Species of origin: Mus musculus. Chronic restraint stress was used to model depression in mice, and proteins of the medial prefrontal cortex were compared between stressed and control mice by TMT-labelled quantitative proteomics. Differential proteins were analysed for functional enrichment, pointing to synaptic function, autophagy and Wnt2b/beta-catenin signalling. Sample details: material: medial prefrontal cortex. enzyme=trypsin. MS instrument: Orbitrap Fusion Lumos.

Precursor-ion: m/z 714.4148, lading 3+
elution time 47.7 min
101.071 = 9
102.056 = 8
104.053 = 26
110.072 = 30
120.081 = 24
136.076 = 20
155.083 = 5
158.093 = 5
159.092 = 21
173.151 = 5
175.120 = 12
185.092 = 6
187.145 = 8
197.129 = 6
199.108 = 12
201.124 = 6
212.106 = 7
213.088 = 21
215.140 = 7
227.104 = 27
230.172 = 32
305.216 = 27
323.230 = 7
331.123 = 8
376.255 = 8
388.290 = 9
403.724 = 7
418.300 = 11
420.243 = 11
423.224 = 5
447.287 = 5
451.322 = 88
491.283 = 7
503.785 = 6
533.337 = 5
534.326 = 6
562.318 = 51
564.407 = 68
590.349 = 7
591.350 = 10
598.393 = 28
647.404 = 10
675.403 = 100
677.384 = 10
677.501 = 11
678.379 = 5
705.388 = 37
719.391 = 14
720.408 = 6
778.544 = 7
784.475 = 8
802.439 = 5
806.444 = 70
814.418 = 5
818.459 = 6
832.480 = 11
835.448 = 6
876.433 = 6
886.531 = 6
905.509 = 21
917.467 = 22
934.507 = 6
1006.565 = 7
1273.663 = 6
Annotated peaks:
M immonium	104.053
internal TI-CO	187.145
internal TI-H2O	197.129
internal VT	201.124
internal TI	215.140
whole tag	305.216
b1	420.243
y1	451.322
b2	491.283
a3	534.326
b3	562.318
y2	564.407
a4	647.404
b4	675.403
y4	778.544
b5	806.444
b6	905.509
b7	1006.565
Top hit: (+304.21)-DAALMVTNDGATILK(+304.21) [0.99]
Modified residues: a TMTpro tag on the N-terminus and a TMTpro tag on K15
Formula: C81[13C]14H163N19[15N]4O29S
Error: +7.8 ppm
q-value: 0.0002
Protein: T-complex protein 1 subunit beta (Cct2, P80314)
Residues: 58-72